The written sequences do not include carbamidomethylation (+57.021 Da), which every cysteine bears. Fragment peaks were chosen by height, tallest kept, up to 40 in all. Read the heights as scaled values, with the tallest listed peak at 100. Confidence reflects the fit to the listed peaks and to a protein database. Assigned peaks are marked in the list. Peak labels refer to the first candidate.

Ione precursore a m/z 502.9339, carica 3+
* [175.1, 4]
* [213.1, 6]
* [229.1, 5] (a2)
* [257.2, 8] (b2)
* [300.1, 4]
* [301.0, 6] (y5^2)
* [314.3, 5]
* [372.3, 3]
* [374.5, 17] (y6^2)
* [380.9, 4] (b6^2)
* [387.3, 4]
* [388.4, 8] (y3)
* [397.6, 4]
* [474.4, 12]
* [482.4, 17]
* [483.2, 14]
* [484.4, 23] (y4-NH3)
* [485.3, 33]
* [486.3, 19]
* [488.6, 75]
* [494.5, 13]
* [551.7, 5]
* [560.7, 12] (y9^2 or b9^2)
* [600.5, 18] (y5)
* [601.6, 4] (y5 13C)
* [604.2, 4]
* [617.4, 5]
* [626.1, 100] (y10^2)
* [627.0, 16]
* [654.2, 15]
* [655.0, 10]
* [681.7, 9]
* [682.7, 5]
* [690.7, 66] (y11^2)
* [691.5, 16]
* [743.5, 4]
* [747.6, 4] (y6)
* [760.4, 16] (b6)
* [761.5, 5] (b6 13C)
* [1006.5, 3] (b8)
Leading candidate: (+26)-TEMENEFVLIKK, high
Theoretical neutral mass: 1505.7800 Da | Intensity explained: 50% | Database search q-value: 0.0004

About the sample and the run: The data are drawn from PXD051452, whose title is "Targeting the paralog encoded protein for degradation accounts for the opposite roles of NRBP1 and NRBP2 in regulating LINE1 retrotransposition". Derived from Homo sapiens. CHAPS lysis, anti-NRBP1/2 or IgG immunoprecipitation on Protein G Dynabeads, 4–12% Bis-Tris gel, in-gel trypsin digestion; nanoLC C18 on LTQ Orbitrap XL (TOP5) or Orbitrap Elite (TOP25), data-dependent acquisition. Sample conditions: strain: MCF-7; material: cells; extract: immunoprecipitate, in-gel trypsin digest. The proteins were cleaved with trypsin. Fragment tolerance: 0.5 m/z.